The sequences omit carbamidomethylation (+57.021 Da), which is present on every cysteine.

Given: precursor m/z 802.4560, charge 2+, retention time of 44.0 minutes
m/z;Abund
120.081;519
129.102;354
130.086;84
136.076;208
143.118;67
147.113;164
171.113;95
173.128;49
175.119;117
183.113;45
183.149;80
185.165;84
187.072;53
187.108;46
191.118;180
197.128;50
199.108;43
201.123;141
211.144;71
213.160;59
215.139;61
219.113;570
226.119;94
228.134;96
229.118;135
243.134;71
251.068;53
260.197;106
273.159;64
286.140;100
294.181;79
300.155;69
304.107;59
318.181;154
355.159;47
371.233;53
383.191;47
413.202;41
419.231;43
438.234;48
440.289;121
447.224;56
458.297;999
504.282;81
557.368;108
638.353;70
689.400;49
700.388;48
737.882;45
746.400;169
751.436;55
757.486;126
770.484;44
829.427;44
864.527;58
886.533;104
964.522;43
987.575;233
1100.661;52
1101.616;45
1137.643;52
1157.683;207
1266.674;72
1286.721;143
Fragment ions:
458.297  y4
219.113  b2
120.081  immonium F
129.102  y1-H2O
987.575  y9
1157.683  y11
191.118  a2
147.113  y1
318.181  b3
1286.721  y12
201.123  internal SL
229.118  internal VE
757.486  y7
440.289  y4-H2O
557.368  y5
260.197  y2
886.533  y8
286.140  internal VEG
171.113  internal AV
130.086  y1-NH3
185.165  internal LV-CO
300.155  internal AVE
143.118  internal AV-CO
215.139  internal LT
213.160  internal LV
447.224  b4
187.072  internal EG
1100.661  y10
197.128  internal VP
173.128  internal SL-CO
183.113  internal SL-H2O
199.108  internal PT
419.231  a4
Leading candidate: FAVEGLTESLVPTLK
Certainty: 0.90
Mods: none
Elemental formula: C74H122N16O23
Error: +6.6 ppm
Matched intensity: 71%
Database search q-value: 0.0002

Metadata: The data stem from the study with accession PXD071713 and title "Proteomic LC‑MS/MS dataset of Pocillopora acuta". Organism: Pocillopora acuta. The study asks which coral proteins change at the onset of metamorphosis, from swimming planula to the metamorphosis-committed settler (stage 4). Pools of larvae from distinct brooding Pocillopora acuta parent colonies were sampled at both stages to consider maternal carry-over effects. Pools of 10 larvae extracted with TFA and neutralised with Tris, reduced (TCEP), alkylated (chloroacetamide), trypsin-digested and C18-desalted. NanoLC on CSH C18 with a 45 min gradient, Q Exactive HF, positive ESI, Top20 DDA. Sample conditions: material: whole larvae (pool of 10); time: stage 4 settler. Protease for the digest: trypsin. For these measurements the instrument was Q Exactive HF and fragmentation was done by HCD.